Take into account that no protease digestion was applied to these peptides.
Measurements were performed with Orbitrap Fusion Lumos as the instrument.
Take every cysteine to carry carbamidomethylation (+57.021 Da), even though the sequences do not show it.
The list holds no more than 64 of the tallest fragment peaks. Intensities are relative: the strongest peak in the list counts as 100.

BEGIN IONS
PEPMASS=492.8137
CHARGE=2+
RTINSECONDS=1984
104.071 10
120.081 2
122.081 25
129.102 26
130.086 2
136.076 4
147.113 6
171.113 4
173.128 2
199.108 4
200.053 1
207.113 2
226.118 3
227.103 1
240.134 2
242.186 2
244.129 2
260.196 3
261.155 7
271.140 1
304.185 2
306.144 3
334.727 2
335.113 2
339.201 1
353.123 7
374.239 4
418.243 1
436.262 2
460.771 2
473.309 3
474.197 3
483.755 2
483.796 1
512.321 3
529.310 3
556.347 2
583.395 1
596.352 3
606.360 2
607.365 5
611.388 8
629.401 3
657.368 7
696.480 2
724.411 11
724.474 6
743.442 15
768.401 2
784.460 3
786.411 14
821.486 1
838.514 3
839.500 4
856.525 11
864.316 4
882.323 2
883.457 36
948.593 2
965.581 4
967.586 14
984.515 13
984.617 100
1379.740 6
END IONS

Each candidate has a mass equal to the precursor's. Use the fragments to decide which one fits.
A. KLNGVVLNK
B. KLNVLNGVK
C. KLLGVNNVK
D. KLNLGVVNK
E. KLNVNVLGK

Chosen: A (KLNGVVLNK).

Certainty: 0.99
Ions assigned: 129.102 (y_1-H2O+); 130.086 (y_1-NH3+); 147.113 (y_1+); 242.186 (b_2+); 244.129 (y_2-NH3+); 261.155 (y_2+); 339.201 (b_3-NH3+); 374.239 (y_3+); 473.309 (y_4+); 512.321 (b_5+); 583.395 (a_6+); 611.388 (b_6+); 629.401 (y_6+); 696.480 (a_7+); 724.474 (b_7+); 743.442 (y_7+); 821.486 (b_8-NH3+); 838.514 (b_8+); 839.500 (y_8-NH3+); 856.525 (y_8+); 984.617 (prec+)